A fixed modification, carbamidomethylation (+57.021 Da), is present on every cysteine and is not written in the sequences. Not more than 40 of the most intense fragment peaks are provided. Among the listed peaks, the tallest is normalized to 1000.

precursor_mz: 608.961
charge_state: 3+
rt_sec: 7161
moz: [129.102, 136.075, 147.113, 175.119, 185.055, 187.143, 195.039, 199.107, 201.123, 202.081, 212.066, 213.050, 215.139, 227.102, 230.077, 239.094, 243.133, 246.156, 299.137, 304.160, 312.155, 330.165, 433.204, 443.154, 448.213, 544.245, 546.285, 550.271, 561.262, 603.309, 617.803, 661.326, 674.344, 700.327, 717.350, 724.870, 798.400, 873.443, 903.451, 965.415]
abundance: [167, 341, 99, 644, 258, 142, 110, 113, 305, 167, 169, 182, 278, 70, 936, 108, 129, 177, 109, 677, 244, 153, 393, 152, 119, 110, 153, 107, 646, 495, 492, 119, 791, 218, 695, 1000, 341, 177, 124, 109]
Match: DNFTLIPEGVNGIEER and a sodium ion in place of a proton (+21.982 Da), position not fixed by the fragments
Posterior probability: 90%
Alternatives: -
Measured neutral mass: 1823.861 Da
Annotation:
- 175.119: y1
- 187.143: internal TL-CO
- 202.081: a2
- 212.066: b2-H2O
- 213.050: b2-NH3
- 215.139: internal TL
- 230.077: b2
- 243.133: internal IE
- 304.160: y2
- 433.204: y3
- 546.285: y4
- 561.262: y10++
- 603.309: y5
- 617.803: y11++
- 674.344: y12++
- 700.327: y6-NH3
- 717.350: y6
- 724.870: y13++
- 798.400: y14++
- 873.443: y8

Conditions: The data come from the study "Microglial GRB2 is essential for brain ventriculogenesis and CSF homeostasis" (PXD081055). Sample species: Mus musculus. Experimental condition: material: whole brain; genotype: microglia-specific Grb2 knockout (Cx3cr1-Cre Grb2 fl/fl); health: hydrocephalus. Digestion enzyme: trypsin. The spectra come from Q Exactive Plus, and fragmentation was by HCD.